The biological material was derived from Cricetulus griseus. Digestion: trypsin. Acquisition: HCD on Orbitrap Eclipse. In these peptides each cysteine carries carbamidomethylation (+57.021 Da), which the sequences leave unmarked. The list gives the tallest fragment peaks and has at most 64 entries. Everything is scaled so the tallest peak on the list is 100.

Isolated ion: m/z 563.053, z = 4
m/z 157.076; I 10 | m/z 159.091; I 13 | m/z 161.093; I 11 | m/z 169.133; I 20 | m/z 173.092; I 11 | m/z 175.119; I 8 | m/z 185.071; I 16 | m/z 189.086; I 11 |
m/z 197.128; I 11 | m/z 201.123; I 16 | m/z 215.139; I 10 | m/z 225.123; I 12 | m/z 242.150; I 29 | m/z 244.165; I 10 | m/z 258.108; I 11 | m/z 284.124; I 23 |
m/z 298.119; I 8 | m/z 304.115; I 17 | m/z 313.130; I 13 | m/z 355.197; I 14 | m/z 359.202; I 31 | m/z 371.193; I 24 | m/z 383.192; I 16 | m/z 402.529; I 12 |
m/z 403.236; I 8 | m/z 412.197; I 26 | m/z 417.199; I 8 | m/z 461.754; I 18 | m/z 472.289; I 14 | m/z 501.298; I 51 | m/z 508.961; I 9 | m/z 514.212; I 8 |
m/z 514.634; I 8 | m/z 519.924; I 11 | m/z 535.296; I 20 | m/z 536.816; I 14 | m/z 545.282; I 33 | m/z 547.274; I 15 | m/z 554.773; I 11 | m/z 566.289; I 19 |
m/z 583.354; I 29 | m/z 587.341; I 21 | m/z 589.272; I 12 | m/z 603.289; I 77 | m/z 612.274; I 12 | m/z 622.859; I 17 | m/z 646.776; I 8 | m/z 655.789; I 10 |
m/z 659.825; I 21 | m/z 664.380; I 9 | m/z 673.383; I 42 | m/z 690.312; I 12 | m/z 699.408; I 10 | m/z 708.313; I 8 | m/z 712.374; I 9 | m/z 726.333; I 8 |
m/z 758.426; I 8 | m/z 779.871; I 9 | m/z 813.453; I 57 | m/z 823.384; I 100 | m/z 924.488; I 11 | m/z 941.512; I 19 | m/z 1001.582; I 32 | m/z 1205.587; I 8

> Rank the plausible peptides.
TSDIFGSPVTATAPLAHPNKPK
Confidence in the match: near certain

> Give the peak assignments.
244.165 y2 | 583.354 y5 | 1001.582 y9 | 501.298 y9++ | 536.816 y10++ | 587.341 y11++ | 622.859 y12++ | 673.383 y13++ | 514.634 y15+++ | 189.086 b2 | 304.115 b3 | 417.199 b4 | 708.313 b7 | 664.380 y13-H2O++ | 690.312 b7-H2O | 161.093 a2
Probable second peptide in the scan: LQELPDAVPHGEMPR, 3+, precursor 563.62. Ions: 175.119 y1 | 242.150 b2 | 371.193 b3 | 589.272 y5 | 726.333 y6 | 823.384 y7